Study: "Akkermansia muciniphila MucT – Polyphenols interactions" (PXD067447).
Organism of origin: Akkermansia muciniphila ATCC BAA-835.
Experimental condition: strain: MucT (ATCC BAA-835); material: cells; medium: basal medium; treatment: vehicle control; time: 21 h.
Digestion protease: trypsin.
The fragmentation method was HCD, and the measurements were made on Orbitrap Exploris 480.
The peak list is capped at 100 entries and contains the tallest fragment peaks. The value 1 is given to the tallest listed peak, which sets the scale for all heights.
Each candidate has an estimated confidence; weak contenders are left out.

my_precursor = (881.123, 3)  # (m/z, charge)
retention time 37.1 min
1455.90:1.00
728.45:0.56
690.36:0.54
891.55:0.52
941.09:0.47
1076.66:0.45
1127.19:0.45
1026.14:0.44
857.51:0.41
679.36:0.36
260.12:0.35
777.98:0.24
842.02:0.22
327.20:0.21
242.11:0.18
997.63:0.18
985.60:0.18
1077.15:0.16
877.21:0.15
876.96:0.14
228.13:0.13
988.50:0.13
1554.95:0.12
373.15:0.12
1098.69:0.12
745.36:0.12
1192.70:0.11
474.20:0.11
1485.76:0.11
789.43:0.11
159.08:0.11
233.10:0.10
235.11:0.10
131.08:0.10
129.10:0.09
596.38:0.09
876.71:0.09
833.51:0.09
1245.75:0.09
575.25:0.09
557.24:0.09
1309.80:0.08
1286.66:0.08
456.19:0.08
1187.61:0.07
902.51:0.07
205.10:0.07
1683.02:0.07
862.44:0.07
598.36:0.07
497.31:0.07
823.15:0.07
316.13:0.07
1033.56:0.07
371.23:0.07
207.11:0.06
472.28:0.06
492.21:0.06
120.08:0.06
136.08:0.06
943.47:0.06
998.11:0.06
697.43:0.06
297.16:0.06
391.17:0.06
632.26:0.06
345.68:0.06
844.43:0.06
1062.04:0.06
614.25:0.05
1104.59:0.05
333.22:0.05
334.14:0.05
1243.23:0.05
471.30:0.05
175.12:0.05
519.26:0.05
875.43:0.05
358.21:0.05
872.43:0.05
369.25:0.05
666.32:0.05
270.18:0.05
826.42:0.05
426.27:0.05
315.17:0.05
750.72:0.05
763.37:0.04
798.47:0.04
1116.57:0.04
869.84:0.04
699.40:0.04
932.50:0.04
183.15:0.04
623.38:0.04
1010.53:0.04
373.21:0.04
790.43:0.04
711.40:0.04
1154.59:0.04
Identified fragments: 175.12: y1 | 297.16: y5^2 | 690.36: y6 | 345.68: y6^2 | 789.43: y7 | 902.51: y8 | 1033.56: y9 | 1104.59: y10 | 988.50: y19^2 | 1062.04: y20^2 | 1154.59: y23^2 | 235.11: b2 | 519.26: b6 | 666.32: b7 | 763.37: b8 | 745.36: b8-18 | 207.11: a2 | 875.43: parent-17^3 | 120.08: Imm-F | 136.08: Imm-Y
Candidate: AYVGGAFPSACGKTNLAMLVPPASYR
Match probability: 90%
Close rivals: none in contention
Mods: none
Share of listed intensity explained: 14%
Protein: Phosphoenolpyruvate carboxykinase [GTP] (pckG, B2URF0)
Residues: 264-289
Protein's organism: Akkermansia muciniphila
Residues the ladder does not order: A1-Y2, G4-A6, S9-L16, P22-Y25
Likely interfering peptide: SATMTTGLVVQVPLFIKPGEKISVK/3 at m/z 881.84, with 159.08: b2 | 260.12: b3 | 333.22: y3 | 391.17: b4 | 857.51: y8 | 862.44: b9 | 985.60: y9 | 1098.69: y10 | 1245.75: y11 | 1455.90: y13 | 1683.02: y15